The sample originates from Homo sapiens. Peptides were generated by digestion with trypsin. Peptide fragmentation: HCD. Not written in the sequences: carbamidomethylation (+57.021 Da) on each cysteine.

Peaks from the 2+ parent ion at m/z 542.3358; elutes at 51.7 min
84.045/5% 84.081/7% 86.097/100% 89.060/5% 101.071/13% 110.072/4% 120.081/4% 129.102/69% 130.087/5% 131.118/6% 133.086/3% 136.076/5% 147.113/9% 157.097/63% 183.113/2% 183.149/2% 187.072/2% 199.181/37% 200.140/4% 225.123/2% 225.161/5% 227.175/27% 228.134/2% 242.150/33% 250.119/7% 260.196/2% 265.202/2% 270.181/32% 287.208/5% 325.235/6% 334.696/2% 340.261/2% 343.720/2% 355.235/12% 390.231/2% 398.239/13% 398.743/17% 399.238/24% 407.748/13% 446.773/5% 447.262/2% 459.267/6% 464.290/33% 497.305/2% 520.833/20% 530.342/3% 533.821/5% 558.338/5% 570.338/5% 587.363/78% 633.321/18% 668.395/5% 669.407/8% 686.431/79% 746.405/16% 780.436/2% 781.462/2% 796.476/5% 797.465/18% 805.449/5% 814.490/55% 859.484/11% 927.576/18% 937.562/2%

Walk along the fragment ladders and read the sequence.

The neutral mass of the precursor (m/z 542.3358, 2+) is 1082.657 Da.

y-ion ladder, read starting at the C-terminus, from H2O plus a proton (19.018):
y1 147.113: +128.095 = K
y2 260.196: +113.083 = L/I
y4 530.342: +270.146 = tentatively N + R, order unknown
y5 587.363: +57.021 = G
y6 686.431: +99.068 = V
y7 814.490: +128.059 = Q
y8 927.576: +113.086 = L/I
Spacing between the final y ion and MH+: 156.09 = tentatively R, or G + V, order unknown

b-ion ladder, read starting at the N-terminus, from a single proton (1.007):
b? 157.097: +156.090 = tentatively R, or G + V, order unknown
b? 270.181: +113.084 = L/I
b? 398.239: +128.058 = Q
b? 497.305: +99.066 = V
b? 937.562: +440.257 = a gap (residues unknown)
What remains between the final b ion and the whole peptide (MH+, less water)? 128.09 = K

Sequence with mass gaps: (156.090 Da)LQVG(270.146 Da)LK. L is written for L/I.

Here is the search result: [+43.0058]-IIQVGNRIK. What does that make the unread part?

156.090: [+43.0058]-I, 156.090 by calculation
270.146: NR, 270.144 by calculation
Total: 1082.656 Da calculated, 1082.657 Da from the precursor.

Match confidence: high
Fragment assignments:
84.045: imm Q-NH3
84.081: imm K-NH3
86.097: imm L/I
101.071: imm Q
129.102: a1+
130.087: y1-NH3+
147.113: y1+
157.097: b1+
200.140: internal-QV-CO
228.134: internal-QV
242.150: internal-IQ
260.196: y2+
270.181: b2+
343.720: y6++
398.239: b3+
399.238: y7-NH3++
407.748: y7++
464.290: y8++
497.305: b4+
530.342: y4+
533.821: precursor-NH3++
570.338: y5-NH3+
587.363: y5+
669.407: y6-NH3+
686.431: y6+
797.465: y7-NH3+
814.490: y7+
927.576: y8+
937.562: b8+